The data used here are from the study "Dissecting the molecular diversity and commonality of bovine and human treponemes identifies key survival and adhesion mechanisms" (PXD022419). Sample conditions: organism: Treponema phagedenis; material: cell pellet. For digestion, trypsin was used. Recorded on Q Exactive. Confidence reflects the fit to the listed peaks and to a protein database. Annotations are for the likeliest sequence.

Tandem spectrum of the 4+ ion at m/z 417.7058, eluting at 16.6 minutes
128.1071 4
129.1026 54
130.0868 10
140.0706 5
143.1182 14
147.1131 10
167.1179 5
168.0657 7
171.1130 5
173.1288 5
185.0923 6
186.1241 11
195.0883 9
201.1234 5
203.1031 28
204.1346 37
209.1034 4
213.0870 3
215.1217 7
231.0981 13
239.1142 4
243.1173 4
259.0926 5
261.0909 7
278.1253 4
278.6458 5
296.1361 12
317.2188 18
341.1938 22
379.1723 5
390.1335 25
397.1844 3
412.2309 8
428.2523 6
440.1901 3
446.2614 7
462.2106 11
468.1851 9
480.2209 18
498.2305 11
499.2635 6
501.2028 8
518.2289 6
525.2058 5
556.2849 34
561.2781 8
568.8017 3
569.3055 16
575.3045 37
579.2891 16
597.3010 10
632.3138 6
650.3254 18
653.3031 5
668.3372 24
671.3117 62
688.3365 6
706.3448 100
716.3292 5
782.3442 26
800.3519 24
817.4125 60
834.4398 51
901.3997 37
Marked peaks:
y1 +K 147.11
y2 +G 204.13
y3 +H 341.19
y4 +A 412.23
y5 +S 499.26
y6 +G 556.28
y6²⁺ 278.65
y7 +D 671.31
y8 +E 800.35
y9 +T 901.40
b3 +TGH 296.14
b4 +T 397.18
b5 +T 498.23
b6 +V 597.30
b7 +A 668.34
y1-H2O 129.10
y1-NH3 130.09
y2-H2O 186.12
y7-H2O 653.30
y8-H2O 782.34
b3-H2O 278.13
b4-H2O 379.17
b5-H2O 480.22
b6-H2O 579.29
b7-H2O 650.33
a6 569.31
internal-VA-CO 143.12
internal-VA 171.11
internal-TV-CO 173.13
internal-TT-H2O 185.09
internal-GH 195.09
internal-TV 201.12
internal-TT 203.10
internal-AH 209.10
internal-TE-H2O 213.09
internal-TE 231.10
internal-HT 239.11
Rank 1: TGHTTVAVTEDGSAHGK [near certain]
Calculated monoisotopic mass: 1666.7911 Da
Precursor mass error: +1.8 ppm
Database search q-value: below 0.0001
Measured neutral mass: 1666.794 Da
Order taken from the database: T1-H3
Apparently also in the isolation window: KMEEIGK/2 at m/z 417.72, with y3 317.22, y4 446.26, b4 518.23, y5 575.30, b6 688.34, y6 706.34